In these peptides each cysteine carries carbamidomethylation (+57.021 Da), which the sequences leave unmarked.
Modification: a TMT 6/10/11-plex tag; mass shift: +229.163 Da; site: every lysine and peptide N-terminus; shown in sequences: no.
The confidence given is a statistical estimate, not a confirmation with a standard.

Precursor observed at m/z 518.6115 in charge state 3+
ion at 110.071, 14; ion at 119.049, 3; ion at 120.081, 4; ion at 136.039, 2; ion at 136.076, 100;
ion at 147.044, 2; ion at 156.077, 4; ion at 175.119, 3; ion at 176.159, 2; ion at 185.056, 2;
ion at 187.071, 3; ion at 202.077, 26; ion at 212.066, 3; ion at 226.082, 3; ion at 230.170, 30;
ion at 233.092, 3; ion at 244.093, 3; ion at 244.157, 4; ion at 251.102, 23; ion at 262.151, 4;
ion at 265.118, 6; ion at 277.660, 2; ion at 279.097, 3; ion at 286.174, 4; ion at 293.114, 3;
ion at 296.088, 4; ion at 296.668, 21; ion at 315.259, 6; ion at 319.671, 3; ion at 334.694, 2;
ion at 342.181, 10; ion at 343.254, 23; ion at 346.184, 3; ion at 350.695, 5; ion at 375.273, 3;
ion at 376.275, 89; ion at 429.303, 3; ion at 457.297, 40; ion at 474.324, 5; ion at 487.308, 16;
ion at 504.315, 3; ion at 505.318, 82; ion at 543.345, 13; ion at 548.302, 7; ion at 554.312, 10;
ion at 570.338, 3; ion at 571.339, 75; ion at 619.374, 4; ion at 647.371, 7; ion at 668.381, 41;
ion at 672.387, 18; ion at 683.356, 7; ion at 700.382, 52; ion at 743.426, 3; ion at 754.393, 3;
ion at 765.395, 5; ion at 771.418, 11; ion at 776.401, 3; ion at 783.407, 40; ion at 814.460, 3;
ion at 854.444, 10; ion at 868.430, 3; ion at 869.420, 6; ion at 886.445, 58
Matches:
  LNNEADYEK (99%)
Mods: only the fixed ones | Matched intensity: 83% | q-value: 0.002 | Order taken from the database: none
Interpreted peaks: Imm-Y (136.08), AD internal (187.07), NE-H2O internal (226.08), whole tag (230.17), NE internal (244.09), y2-H2O++ (244.16), DY-CO internal (251.10), YE-CO internal (265.12), DY internal (279.10), YE internal (293.11), a1 (315.26), y3++ (334.69), b1 (343.25), y1 (376.28), a2 (429.30), b2 (457.30), y2-H2O (487.31), y2 (505.32), a3 (543.35), b3-NH3 (554.31), b3 (571.34), y3 (668.38), a4 (672.39), b4-NH3 (683.36), b4 (700.38), a5 (743.43), b5-NH3 (754.39), y4-H2O (765.40), b5 (771.42), y4 (783.41), y5 (854.44), b6-H2O (868.43), b6-NH3 (869.42), b6 (886.45)

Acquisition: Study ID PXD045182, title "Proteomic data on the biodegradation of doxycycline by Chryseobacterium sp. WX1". Sample organism: Chryseobacterium sp. P567. Experimental condition: strain: WX1; material: cells; time: 24 h; medium: doxycycline degradation medium. The proteins had been digested by trypsin. Peptides were fragmented with HCD and the spectra were recorded on Orbitrap Exploris 480.